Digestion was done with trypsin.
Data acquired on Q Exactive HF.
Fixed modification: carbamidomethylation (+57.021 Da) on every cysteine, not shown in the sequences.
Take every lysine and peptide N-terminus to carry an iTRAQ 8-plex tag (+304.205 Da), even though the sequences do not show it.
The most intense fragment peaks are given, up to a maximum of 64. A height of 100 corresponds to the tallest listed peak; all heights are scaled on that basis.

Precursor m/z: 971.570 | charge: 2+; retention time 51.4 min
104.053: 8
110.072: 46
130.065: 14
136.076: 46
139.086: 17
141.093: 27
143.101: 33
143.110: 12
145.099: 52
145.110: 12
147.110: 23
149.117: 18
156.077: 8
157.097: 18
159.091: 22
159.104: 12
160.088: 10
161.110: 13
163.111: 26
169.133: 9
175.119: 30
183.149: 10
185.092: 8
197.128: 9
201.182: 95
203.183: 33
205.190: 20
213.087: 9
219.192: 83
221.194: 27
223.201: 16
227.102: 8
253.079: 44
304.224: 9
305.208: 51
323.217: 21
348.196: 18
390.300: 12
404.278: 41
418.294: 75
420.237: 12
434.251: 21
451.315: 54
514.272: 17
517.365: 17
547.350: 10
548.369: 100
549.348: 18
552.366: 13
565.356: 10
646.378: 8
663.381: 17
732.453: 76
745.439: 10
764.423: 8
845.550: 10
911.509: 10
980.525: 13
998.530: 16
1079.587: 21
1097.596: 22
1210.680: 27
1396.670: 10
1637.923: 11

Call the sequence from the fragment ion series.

Charge 2+ and m/z 971.570 put the neutral mass of the precursor at 1941.125 Da.

Reading the y ions from the C-terminus, with water plus a proton (19.018) as the start:
y1 451.315: +432.297 = K(+304.21)
y2 548.369: +97.054 = P
y4 732.453: +184.084 = a mass that would fit P + S
y5 845.550: +113.097 = L/I
Whole peptide (MH+) minus the last y ion: 1096.58 = a gap, not read here

b series from the N-terminal end, starting value H+ (1.007):
b1 418.294: +417.287 = L/I with the terminal +304.21
b2 549.348: +131.054 = M
b3 663.381: +114.033 = N
b4 764.423: +101.042 = T
b5 911.509: +147.086 = F
b6 998.530: +87.021 = S
b7 1097.596: +99.066 = V
b8 1210.680: +113.084 = L/I

That gives LMNTFSVL{184.084}PK; these steps do not settle the rest. Any L could be I.

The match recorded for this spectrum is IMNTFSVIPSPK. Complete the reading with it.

184.084 = PS (calculated 184.085)
Whole peptide: calculated 1941.122 Da, measured 1941.125.

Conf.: very high
Interpreted peaks: 104.053 (imm M); 390.300 (a1); 418.294 (b1); 451.315 (y1); 548.369 (y2); 549.348 (b2); 663.381 (b3); 732.453 (y4); 764.423 (b4); 845.550 (y5); 911.509 (b5); 980.525 (b6-H2O); 998.530 (b6); 1079.587 (b7-H2O); 1097.596 (b7); 1210.680 (b8)